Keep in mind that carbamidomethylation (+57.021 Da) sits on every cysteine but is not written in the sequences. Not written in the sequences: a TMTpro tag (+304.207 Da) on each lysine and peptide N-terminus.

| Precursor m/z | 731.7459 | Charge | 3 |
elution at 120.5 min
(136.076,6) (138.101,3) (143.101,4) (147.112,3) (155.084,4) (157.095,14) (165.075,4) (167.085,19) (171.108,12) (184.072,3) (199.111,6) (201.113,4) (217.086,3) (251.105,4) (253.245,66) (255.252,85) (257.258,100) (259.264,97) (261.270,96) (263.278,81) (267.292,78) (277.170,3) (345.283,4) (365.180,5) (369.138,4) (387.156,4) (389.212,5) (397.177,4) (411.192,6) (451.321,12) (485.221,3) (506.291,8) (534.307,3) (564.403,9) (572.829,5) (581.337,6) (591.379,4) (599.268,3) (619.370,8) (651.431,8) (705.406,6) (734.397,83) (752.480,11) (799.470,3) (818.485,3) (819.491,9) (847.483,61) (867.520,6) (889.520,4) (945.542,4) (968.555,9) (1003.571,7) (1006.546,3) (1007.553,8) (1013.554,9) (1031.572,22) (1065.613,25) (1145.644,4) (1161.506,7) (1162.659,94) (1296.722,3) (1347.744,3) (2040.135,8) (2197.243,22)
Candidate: SGGLDLPSPPTDTSLK (99%)
PTMs: only the fixed ones | Chemical formula: C84[13C]14H163N19[15N]4O32 | Calculated mass: 2192.2186 Da | Mass error: -1.2 ppm | Explained intensity: 33% | Backbone bonds with an ion: 12 of 15 | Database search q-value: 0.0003 | Observed mass: 2192.216 Da | Residues whose order the peaks leave open: S1-G3, P7-S8
Interpreted peaks: 451.32 y1; 506.29 b3; 564.40 y2; 572.83 y8-H2O(2+); 591.38 a4; 599.27 int. PPTDTS; 619.37 b4; 651.43 y3; 734.40 b5; 752.48 y4; 819.49 a6; 847.48 b6; 867.52 y5; 968.56 y6; 1003.57 a8; 1013.55 b8-H2O; 1031.57 b8; 1065.61 y7; 1145.64 y8-NH3; 1162.66 y8

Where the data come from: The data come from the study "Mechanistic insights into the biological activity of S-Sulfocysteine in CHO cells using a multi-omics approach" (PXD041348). The sample was sourced from Cricetulus griseus. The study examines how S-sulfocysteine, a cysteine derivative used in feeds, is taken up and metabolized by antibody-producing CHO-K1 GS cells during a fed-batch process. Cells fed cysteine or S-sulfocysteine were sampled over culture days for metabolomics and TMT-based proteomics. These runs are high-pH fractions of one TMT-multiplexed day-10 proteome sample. The sample: run type: fraction series; strain: CHO-K1 GS; material: cells; extract: tryptic peptides, high pH reversed-phase fraction; fraction: fraction 3. Digested with trypsin. Instrument: timsTOF Pro.